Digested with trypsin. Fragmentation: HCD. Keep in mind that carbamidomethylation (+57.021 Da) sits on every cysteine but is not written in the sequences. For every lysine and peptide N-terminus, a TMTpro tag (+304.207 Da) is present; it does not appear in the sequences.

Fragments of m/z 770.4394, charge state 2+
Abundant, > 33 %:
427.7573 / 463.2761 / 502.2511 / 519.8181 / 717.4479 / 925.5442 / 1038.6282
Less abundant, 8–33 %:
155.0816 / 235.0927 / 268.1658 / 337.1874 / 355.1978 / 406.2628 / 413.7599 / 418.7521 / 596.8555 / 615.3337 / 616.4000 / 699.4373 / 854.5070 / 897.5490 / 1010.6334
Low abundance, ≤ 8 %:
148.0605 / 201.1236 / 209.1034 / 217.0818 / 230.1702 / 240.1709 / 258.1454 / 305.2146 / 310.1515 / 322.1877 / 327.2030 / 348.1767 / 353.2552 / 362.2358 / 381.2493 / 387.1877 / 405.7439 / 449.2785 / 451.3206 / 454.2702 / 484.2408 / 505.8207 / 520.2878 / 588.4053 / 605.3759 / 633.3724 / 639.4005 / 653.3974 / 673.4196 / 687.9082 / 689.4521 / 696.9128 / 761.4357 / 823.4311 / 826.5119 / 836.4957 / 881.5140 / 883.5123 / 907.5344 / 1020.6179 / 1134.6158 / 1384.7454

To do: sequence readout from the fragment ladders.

The neutral mass of the precursor (m/z 770.4394, 2+) is 1538.864 Da.

The y series is read from the C-terminus and starts from water plus a proton (19.018):
y1 148.0605: +129.0427 = E
y2 235.0927: +87.0322 = S
y3 348.1767: +113.0840 = L/I
y5 502.2511: +154.0744 = a gap that fits G + P (order open)
y6 615.3337: +113.0826 = L/I
y8 823.4311: +208.0974 = a gap that fits A + H (order open)
y ion 1134.6158: +311.1847 = residues left unassigned
From the final y ion to the whole peptide (MH+): 405.26 = T with the terminal +304.21

From the N-terminus, the b series, with one proton (1.007) as its origin:
b1 406.2628: +405.2555 = T with the terminal +304.21
b3 616.4000: +210.1372 = a gap that fits L/I + P (order open)
b4 717.4479: +101.0479 = T
b5 854.5070: +137.0591 = H
b6 925.5442: +71.0372 = A
b7 1038.6282: +113.0840 = L/I

The steps fix T(210.1372 Da)THAL(154.0744 Da)LSE, where a mass stands for residues that they leave open. L = Leu or Ile.

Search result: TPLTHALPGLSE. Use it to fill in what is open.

The gap of 210.1372 is PL, calculated 210.137.
The gap of 154.0744 is PG, calculated 154.074.
Peptide mass: 1538.863 Da (calculated).

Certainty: 0.99
Fragment annotation:
mz,ion
148.0605,y1
235.0927,y2
348.1767,y3
502.2511,y5
615.3337,y6
823.4311,y8
1134.6158,y11
406.2628,b1
616.4000,b3
717.4479,b4
854.5070,b5
925.5442,b6
463.2761,b6 2+
1038.6282,b7
519.8181,b7 2+
596.8555,b9 2+
653.3974,b10 2+
696.9128,b11 2+
217.0818,y2-H2O
387.1877,y4-H2O
484.2408,y5-H2O
699.4373,b4-H2O
836.4957,b5-H2O
907.5344,b6-H2O
454.2702,b6-H2O 2+
1020.6179,b7-H2O
687.9082,b11-H2O 2+
588.4053,a3
689.4521,a4
826.5119,a5
897.5490,a6
1010.6334,a7
761.4357,p-H2O 2+
155.0816,internal PG
201.1236,internal LS
209.1034,internal HA
258.1454,internal GLS
268.1658,internal LPG
310.1515,internal THA
322.1877,internal HAL
355.1978,internal PGLS
381.2493,internal LPGL
520.2878,internal PLTHA
633.3724,internal PLTHAL
305.2146,tag ion